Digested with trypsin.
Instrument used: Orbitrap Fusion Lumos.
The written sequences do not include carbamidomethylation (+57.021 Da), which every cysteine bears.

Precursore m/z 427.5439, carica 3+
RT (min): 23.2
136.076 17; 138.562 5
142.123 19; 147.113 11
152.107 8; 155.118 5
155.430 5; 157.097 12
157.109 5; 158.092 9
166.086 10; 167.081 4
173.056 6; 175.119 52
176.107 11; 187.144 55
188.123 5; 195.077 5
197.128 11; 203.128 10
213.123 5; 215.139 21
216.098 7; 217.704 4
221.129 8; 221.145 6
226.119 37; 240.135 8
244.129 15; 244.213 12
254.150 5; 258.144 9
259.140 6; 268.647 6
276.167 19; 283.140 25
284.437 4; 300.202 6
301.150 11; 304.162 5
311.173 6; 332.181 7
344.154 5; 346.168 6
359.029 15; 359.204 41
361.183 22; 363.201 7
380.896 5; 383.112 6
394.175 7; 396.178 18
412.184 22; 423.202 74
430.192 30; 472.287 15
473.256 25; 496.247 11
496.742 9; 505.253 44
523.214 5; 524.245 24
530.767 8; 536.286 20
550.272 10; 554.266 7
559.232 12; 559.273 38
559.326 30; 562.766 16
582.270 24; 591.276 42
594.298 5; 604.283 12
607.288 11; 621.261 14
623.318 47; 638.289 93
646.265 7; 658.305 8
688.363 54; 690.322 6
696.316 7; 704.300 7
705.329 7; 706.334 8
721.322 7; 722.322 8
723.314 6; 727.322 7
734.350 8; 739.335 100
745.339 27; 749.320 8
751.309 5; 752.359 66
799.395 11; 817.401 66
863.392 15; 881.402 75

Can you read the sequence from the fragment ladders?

The precursor sits at m/z 427.5439 with charge 3+, so the neutral mass is 1279.610 Da.

y ions read from the C-terminal end; the starting point is water plus a proton (19.018):
y1 175.119: +156.101 = R
y2 276.167: +101.048 = T
y3 423.202: +147.035 = M(+15.99)
y4 536.286: +113.084 = L/I
y5 623.318: +87.032 = S
y6 752.359: +129.041 = E
y7 881.402: +129.043 = E
Between the last y ion and the whole peptide (MH+): 399.22 = an unread stretch

b series, read from the N-terminus, beginning at a proton (1.007):
b ion 157.097: +156.090 = a gap that fits R, or G + V (order open)
b ion 658.305: +501.208 = an unread stretch
b ion 745.339: +87.034 = S

Given the precursor mass, the b ion at 157.097 and the y ion at 881.402 break bonds that are 243.13 apart: a gap that fits D + K, or R + S (order open)

Putting the steps together: <gap 156.090><gap 243.13>EESLM(ox)TR. This is not a full sequence. Any L could be I.

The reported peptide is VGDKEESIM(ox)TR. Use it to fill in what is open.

156.090 = VG (calculated 156.090)
243.13 = DK (calculated 243.122)
The peptide's calculated mass is 1279.608 Da.

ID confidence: very strong, 99%
Peak identities: 157.097 (b2); 157.109 (y1-H2O); 158.092 (y1-NH3); 175.119 (y1); 244.129 (a3); 259.140 (y2-NH3); 268.647 (y4^2+); 276.167 (y2); 301.150 (int GDK); 359.204 (y3-CH4SO); 423.202 (y3); 430.192 (int GDKE); 472.287 (y4-CH4SO); 473.256 (y8-CH4SO^2+); 496.247 (y8-H2O^2+); 496.742 (y8-NH3^2+); 505.253 (y8^2+); 530.767 (y9-CH4SO^2+); 536.286 (y4); 562.766 (y9^2+); 582.270 (y10-H2O^2+); 591.276 (y10^2+); 623.318 (y5); 658.305 (b6); 688.363 (y6-CH4SO); 727.322 (b7-H2O); 734.350 (y6-H2O); 745.339 (b7); 752.359 (y6); 817.401 (y7-CH4SO); 863.392 (y7-H2O); 881.402 (y7)
Probable co-eluting peptide: ITNYGER, charge 2, m/z 426.71; its peaks: 215.139 (b2); 304.162 (y2); 361.183 (y3); 524.245 (y4); 638.289 (y5); 739.335 (y6)